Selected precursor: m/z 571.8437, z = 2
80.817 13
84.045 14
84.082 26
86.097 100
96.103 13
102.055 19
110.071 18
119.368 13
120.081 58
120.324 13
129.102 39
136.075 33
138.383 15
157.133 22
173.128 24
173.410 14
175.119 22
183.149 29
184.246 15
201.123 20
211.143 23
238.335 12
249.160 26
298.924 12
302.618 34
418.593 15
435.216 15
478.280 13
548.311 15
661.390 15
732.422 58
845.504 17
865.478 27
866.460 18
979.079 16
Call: LSPLALLSNSK, probability 0.99
Modified residues: none
Calculated mass: 1141.6707 Da
Intensity explained: 39%
From protein: Anaphase-promoting complex subunit 4 WD40 domain-containing protein (ASPBRDRAFT_179308, A0A1L9UHU2)
Location: 345-355
Measured neutral mass: 1141.673 Da
Stretches of unproven order: L1-S2, S8-K11
Assigned peaks:
ion	m/z
immonium K-17	84.082
immonium L/I	86.097
y(1)-18	129.102
a(2)	173.128
b(2)	201.123
y(4)	435.216
y(5)	548.311
y(6)	661.390
y(7)	732.422
y(8)	845.504

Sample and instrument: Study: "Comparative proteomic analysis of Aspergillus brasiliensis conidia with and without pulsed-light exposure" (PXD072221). Organism(s): Aspergillus brasiliensis CBS 101740. Conditions of this sample: strain: CBS 101740; material: conidia; treatment: untreated control; dose: 0 J/cm2. Cleaved with trypsin. Instrument | Q Exactive HF.